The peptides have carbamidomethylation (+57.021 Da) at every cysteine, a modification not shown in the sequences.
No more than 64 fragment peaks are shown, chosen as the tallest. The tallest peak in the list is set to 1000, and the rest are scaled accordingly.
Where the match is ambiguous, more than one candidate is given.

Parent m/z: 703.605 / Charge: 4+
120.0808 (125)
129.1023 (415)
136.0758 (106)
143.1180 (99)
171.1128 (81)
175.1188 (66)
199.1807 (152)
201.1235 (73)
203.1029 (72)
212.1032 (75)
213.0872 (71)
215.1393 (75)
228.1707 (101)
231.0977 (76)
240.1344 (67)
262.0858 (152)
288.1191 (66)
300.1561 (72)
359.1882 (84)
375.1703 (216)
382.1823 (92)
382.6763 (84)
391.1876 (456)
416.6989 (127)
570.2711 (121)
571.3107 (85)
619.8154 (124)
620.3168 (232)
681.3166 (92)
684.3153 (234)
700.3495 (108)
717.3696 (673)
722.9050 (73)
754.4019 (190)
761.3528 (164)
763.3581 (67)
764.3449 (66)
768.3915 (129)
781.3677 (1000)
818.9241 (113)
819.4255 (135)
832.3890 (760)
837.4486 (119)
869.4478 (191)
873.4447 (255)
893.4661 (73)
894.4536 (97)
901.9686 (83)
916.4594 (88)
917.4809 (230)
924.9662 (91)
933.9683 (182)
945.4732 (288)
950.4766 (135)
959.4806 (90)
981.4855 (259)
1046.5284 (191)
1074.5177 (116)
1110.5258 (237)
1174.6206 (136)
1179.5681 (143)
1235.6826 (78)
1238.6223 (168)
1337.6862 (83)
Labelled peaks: 120.0808 = imm F; 143.1180 = internal GI-CO; 171.1128 = internal GI; 175.1188 = y1; 201.1235 = internal SL; 203.1029 = internal ET-CO; 212.1032 = internal PN; 213.0872 = internal ET-H2O; 228.1707 = internal VK; 231.0977 = internal ET; 262.0858 = b2; 288.1191 = internal TEG; 300.1561 = internal EGI; 359.1882 = y6-CH4SO++; 375.1703 = b3; 382.1823 = y6-H2O++; 382.6763 = y6-NH3++; 391.1876 = y6++; 416.6989 = b7++; 570.2711 = y4; 619.8154 = y10++; 620.3168 = y5-CH4SO; 681.3166 = b12++; 684.3153 = y5; 717.3696 = y6-CH4SO; 754.4019 = y13++; 761.3528 = b6; 763.3581 = y6-H2O; 764.3449 = y6-NH3; 768.3915 = b7-CH4SO; 781.3677 = y6; 818.9241 = y14++; 819.4255 = y14++ isotope; 832.3890 = b7; 837.4486 = y15-CH4SO++; 869.4478 = y15++; 894.4536 = y7; 901.9686 = y16-CH4SO++; 917.4809 = a8; 924.9662 = y16-H2O++; 933.9683 = y16++; 945.4732 = b8; 950.4766 = b17-H2O++; 959.4806 = b17++; 981.4855 = y8; 1046.5284 = a9; 1074.5177 = b9; 1110.5258 = y9; 1174.6206 = y10-CH4SO; 1238.6223 = y10; 1337.6862 = y11
Leading candidate: M[Oxidation]NIKEEAIETEGIVKESLPNTM[Oxidation]FR
Confidence: 99%
PTMs: oxidation on M1 and oxidation on M22 | Molecular formula: C120H199N31O42S2 | Matched intensity: 84%

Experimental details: This one is from Borreliella burgdorferi. Recorded for this sample: run type: fraction series; strain: B31-5A4; extract: total proteome, high pH reversed-phase fractionation; fraction: fraction 2.